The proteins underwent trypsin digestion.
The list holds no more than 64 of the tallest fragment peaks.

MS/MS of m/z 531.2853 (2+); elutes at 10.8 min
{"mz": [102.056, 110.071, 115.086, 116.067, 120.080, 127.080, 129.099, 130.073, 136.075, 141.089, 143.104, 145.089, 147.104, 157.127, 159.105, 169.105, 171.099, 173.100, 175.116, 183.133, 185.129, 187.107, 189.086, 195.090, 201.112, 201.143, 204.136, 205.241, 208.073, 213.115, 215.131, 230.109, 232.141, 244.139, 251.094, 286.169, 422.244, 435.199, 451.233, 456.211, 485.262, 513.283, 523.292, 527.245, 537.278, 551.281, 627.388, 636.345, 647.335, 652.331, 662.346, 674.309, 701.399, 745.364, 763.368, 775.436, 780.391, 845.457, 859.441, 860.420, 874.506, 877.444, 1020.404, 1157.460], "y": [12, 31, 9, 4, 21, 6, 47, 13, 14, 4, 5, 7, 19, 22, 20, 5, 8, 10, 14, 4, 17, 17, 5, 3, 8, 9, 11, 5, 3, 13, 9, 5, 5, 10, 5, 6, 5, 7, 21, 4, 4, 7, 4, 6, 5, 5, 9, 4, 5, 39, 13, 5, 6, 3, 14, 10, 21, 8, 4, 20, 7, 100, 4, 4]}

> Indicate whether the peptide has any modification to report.
No, none.

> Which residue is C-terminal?
Residue: lysine (K).

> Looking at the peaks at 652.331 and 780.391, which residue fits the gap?
The distance between the peaks is 128.060, which fits the residue mass of glutamine (Q), 128.059.

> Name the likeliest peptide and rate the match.
LAPQTEAFGK (prob. 0.99)

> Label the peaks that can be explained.
877.44  y(8)
652.33  y(6)
780.39  y(7)
120.08  Imm-F
860.42  y(8)-NH3
185.13  b(2)
187.11  y(2)-NH3
763.37  y(7)-NH3
102.06  Imm-E
204.14  y(2)
527.25  int. PQTEA
422.24  y(4)
551.28  y(5)
859.44  y(8)-H2O
456.21  int. PQTE

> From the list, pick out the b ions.
b2.

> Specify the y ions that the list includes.
y2, y4, y5, y6, y7 and y8.

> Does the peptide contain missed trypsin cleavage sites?
It has none.